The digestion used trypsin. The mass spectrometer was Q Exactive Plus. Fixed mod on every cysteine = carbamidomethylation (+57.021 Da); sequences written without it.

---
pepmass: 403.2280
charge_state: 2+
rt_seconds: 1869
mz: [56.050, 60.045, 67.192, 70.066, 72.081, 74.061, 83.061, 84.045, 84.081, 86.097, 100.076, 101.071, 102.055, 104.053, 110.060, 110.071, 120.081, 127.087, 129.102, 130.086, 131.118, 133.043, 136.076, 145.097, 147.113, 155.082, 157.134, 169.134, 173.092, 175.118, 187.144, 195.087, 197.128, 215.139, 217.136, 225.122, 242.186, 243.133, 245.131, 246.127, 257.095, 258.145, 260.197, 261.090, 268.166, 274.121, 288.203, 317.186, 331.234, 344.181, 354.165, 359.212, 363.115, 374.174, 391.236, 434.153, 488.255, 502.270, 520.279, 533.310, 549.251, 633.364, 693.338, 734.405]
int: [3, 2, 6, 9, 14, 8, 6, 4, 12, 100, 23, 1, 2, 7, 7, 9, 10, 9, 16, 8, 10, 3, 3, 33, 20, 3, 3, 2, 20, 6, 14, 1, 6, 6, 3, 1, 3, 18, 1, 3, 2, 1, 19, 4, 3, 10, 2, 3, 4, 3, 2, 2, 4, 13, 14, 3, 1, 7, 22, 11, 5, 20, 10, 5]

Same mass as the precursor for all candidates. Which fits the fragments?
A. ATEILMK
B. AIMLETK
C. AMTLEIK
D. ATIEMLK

D, ATIEMLK.

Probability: 0.99
Peak labels:
| m/z | ion |
|---|---|
| 86.10 | immonium L/I |
| 145.10 | a2 |
| 520.28 | y4 |
| 147.11 | y1 |
| 633.36 | y5 |
| 173.09 | b2 |
| 260.20 | y2 |
| 243.13 | int IE |
| 129.10 | y1-H2O |
| 187.14 | int TI-CO |
| 391.24 | y3 |
| 374.17 | int IEM |
| 84.08 | immonium K-NH3 |
| 130.09 | y1-NH3 |
| 74.06 | immonium T |
| 502.27 | y4-H2O |
| 104.05 | immonium M |
| 215.14 | int TI |
| 197.13 | int TI-H2O |
| 734.41 | y6 |
| 84.05 | immonium E-H2O |
| 261.09 | int EM |
| 344.18 | int TIE |
| 155.08 | b2-H2O |
| 268.17 | b3-H2O |
| 217.14 | int ML-CO |
| 242.19 | y2-H2O |
| 317.19 | y5++ |
| 102.06 | immonium E |
| 225.12 | int IE-H2O |
| 245.13 | int ML |